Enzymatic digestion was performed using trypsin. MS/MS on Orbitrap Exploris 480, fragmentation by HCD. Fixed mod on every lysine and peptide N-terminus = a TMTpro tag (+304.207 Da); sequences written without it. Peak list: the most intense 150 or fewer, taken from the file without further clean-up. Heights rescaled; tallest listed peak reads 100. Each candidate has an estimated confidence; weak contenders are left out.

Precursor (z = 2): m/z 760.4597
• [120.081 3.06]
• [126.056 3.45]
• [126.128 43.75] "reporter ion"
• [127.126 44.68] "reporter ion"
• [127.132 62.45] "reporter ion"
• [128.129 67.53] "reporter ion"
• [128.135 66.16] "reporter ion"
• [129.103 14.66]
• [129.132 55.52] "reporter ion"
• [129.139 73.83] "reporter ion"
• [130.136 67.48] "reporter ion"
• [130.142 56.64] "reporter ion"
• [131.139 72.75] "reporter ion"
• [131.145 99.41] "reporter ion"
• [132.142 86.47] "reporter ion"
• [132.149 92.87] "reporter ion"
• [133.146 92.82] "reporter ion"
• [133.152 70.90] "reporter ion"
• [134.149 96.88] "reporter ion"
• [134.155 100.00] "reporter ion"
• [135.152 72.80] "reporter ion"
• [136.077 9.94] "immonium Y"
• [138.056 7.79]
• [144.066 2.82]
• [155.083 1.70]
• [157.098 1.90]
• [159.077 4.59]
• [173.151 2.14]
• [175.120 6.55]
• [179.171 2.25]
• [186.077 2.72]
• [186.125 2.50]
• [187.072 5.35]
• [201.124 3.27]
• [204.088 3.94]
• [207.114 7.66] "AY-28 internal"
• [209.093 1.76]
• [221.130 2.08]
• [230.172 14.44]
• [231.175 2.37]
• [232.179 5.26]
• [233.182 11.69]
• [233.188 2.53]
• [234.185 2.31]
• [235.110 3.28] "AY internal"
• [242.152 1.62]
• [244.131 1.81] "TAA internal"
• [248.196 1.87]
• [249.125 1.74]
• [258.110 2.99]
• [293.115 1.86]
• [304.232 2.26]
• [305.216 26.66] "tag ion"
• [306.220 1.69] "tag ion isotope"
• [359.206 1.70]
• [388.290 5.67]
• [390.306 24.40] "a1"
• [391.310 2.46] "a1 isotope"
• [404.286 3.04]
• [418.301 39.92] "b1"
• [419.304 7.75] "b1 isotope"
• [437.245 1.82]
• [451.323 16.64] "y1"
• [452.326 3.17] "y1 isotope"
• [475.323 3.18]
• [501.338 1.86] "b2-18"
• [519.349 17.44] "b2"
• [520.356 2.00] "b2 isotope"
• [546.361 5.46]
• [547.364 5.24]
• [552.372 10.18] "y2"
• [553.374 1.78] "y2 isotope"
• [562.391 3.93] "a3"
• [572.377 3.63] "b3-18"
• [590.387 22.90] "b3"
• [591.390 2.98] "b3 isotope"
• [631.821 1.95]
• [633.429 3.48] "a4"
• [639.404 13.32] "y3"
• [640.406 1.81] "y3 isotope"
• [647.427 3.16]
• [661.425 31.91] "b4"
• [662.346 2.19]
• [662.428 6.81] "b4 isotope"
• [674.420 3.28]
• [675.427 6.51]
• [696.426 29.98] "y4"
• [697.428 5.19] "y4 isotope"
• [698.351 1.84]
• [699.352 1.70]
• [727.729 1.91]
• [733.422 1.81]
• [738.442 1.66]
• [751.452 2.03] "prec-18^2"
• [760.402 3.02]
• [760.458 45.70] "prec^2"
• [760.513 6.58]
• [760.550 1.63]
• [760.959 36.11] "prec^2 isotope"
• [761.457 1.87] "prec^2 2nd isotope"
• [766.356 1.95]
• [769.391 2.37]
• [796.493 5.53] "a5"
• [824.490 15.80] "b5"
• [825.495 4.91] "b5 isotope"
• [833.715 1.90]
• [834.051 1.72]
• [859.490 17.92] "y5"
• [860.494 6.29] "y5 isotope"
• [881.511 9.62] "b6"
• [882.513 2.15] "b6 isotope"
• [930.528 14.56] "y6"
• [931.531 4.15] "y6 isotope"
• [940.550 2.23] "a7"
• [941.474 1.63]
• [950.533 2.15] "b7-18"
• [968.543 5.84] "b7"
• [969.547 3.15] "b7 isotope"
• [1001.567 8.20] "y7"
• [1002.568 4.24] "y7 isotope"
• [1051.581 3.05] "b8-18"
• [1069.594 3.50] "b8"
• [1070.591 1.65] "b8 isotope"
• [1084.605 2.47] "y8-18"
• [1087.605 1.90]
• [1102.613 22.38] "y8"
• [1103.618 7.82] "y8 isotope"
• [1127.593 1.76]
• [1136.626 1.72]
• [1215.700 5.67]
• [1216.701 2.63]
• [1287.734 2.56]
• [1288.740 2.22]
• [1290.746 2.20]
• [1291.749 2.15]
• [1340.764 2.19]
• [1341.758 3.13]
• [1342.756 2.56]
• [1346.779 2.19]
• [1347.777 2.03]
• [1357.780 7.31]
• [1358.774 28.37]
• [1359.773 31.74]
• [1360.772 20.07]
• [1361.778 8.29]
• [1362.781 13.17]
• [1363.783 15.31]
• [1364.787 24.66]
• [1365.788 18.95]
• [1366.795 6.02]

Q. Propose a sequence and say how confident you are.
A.
- ITAAYGSTK (99%)

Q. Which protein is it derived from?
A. Membrane-associated phosphatidylinositol transfer protein 3 (Pitpnm3, Q3UHE1), residues 835 to 843.

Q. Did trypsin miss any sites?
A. Count: 0.

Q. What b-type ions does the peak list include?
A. b1, b2, b3, b4, b5, b6, b7 and b8.